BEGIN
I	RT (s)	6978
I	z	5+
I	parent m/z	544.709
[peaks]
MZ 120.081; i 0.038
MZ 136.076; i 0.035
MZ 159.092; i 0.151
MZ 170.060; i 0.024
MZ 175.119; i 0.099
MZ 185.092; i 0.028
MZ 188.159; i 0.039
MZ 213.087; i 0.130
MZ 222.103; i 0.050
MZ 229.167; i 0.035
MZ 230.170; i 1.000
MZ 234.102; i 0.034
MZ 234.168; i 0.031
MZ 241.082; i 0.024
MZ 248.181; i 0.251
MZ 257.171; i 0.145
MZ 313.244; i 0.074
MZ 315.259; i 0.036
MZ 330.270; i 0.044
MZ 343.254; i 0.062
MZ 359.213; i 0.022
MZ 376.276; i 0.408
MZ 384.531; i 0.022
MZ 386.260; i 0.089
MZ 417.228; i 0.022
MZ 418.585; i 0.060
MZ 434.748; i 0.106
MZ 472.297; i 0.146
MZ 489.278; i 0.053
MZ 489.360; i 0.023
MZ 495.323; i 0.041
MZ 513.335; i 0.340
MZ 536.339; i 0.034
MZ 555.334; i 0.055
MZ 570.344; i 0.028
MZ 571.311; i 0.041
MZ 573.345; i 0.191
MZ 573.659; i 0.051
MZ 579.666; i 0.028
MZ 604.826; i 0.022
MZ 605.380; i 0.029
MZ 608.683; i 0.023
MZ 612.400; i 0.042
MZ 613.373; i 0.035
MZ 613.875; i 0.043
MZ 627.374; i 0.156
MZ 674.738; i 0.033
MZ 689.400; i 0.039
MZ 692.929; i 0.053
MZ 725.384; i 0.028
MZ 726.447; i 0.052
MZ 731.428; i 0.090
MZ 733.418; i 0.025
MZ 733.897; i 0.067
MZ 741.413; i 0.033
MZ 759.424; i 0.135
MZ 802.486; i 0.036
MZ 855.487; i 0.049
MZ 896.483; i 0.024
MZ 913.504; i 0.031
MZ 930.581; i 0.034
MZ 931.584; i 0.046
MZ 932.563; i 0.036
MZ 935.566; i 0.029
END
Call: [+229.1629]-IETWHK[+229.1629]PDLGTQENVHK[+229.1629]
Reliability: secure
Theoretical neutral mass: 2718.5062 Da
Intensity explained: 69%
From protein: Phosphatidylinositol transfer protein alpha isoform (PITPNA, Q00169)
Taxon: Homo sapiens
Residues the ladder does not order: P7-D8, G10-T11
Fragment ions: 159.092 -> W immonium | 185.092 -> PD-CO internal | 213.087 -> PD internal | 230.170 -> whole tag | 257.171 -> y2++ | 315.259 -> a1+ | 343.254 -> b1+ | 376.276 -> y1+ | 418.585 -> b6+++ | 472.297 -> b2+ | 489.278 -> b8+++ | 495.323 -> y2-H2O+ | 513.335 -> y2+ | 555.334 -> b3-H2O+ | 570.344 -> K[+229.1629]PD internal | 571.311 -> y8++ | 573.345 -> b3+ | 579.666 -> b11+++ | 608.683 -> y12+++ | 612.400 -> y3+ | 627.374 -> b6++ | 725.384 -> y11-NH3++ | 726.447 -> y4+ | 731.428 -> a4+ | 733.418 -> b8++ | 733.897 -> y11++ | 741.413 -> b4-H2O+ | 759.424 -> b4+ | 855.487 -> y5+ | 896.483 -> b5+

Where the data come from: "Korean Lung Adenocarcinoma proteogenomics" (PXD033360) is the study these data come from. Origin (species): Homo sapiens. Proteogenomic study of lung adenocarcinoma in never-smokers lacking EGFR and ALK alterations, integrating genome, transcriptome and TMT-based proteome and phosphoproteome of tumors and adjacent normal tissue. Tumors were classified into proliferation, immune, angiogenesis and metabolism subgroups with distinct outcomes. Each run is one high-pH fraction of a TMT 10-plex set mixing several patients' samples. The sample: material: lung tissue; clinical group: never-smoker lung adenocarcinoma without EGFR or ALK alteration; extract: tryptic peptides, high-pH reversed-phase fraction, global proteome; fraction: 4. The proteins had been digested by trypsin. Acquisition details: instrument Q Exactive, fragmentation HCD.